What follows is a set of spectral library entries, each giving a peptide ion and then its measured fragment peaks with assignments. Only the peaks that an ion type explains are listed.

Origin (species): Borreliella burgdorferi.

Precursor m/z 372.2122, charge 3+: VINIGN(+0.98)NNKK
    84.081:36% (immonium K-NH3)
    86.097:100% (immonium L/I)
    87.056:3% (immonium N)
    101.108:3% (immonium K)
    129.103:57% (y1-H2O)
    130.087:14% (y1-NH3)
    147.114:19% (y1)
    185.166:18% (a2)
    213.162:3% (b2)
    275.210:18% (y2)
    389.254:5% (y3)
    503.297:5% (y4)
    618.328:3% (y5)
    658.328:3% (y6-NH3)
    675.348:21% (y6)
    788.434:4% (y7)
Match probability: 85%
Could also be: VINIGNN(+0.98)NKK (10%)

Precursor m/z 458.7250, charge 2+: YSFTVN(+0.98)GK
    84.081:9% (immonium K-NH3)
    120.081:22% (immonium F)
    129.103:15% (y1-H2O)
    130.087:3% (y1-NH3)
    136.076:100% (immonium Y)
    147.113:6% (y1)
    173.129:3% (int TV-CO)
    186.124:3% (y2-H2O)
    201.124:3% (int TV)
    204.135:22% (y2)
    207.113:4% (int SF-CO)
    221.129:2% (int FT-CO)
    223.108:29% (a2)
    231.114:3% (int FT-H2O)
    233.093:2% (b2-H2O)
    235.108:3% (int SF)
    249.124:3% (int FT)
    251.103:9% (b2)
    301.152:5% (y3-H2O)
    302.136:1% (y3-NH3)
    316.151:2% (int TVN(+0.98))
    318.146:5% (int SFT-H2O)
    319.162:41% (y3)
    336.157:5% (int SFT)
    380.162:2% (b3-H2O)
    400.220:4% (y4-H2O)
    418.231:17% (y4)
    463.220:2% (int FTVN(+0.98))
    501.269:3% (y5-H2O)
    519.279:17% (y5)
    648.337:5% (y6-H2O)
    666.348:19% (y6)
    735.370:6% (y7-H2O)
    753.380:23% (y7)
Match probability: 99%